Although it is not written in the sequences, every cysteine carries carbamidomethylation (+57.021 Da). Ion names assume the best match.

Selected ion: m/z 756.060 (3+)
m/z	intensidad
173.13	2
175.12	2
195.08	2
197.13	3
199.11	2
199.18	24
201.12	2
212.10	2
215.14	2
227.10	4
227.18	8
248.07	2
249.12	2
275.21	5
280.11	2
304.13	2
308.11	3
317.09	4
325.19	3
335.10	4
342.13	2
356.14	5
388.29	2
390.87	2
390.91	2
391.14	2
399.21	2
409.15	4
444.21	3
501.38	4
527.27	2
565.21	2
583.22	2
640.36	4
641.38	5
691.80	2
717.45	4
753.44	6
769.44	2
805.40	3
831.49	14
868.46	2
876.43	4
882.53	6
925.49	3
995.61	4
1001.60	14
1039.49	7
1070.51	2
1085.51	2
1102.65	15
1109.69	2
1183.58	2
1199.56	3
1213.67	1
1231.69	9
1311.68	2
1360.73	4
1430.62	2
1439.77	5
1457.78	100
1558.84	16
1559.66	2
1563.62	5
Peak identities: 173.13 (LS-CO internal), 199.11 (TP internal), 199.18 (a2), 201.12 (LS internal), 227.10 (PE internal), 227.18 (b2), 248.07 (SC internal), 249.12 (FT internal), 275.21 (y2), 280.11 (CF-CO internal), 308.11 (CF internal), 317.09 (SSC-H2O internal), 335.10 (SSC internal), 356.14 (PEE internal), 388.29 (y3), 391.14 (CFT-H2O internal), 409.15 (CFT internal), 444.21 (INSE internal), 501.38 (y4), 717.45 (y6), 831.49 (y7), 1001.60 (y9), 1102.65 (y10), 1213.67 (y11-H2O), 1231.69 (y11), 1360.73 (y12), 1439.77 (y13-H2O), 1457.78 (y13), 1558.84 (y14)
Call: ILSSCFTPEETGINSELIKK (0.99)
Mods: only the fixed ones | Elemental formula: C99H164N24O34S | Monoisotopic mass: 2265.1562 Da | Explained intensity: 72% | Cleavages seen: 12 of 19 | Protein: V-type ATP synthase beta chain (atpB, A0A0B7GT84) | Order not shown by the fragments: S3-F6, G12-I13, S15-E16

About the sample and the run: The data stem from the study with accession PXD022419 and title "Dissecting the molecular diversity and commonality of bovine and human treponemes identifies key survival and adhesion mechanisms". Sample details: organism: Treponema phagedenis; material: cell pellet. Protease: trypsin. The mass spectrometer was Q Exactive.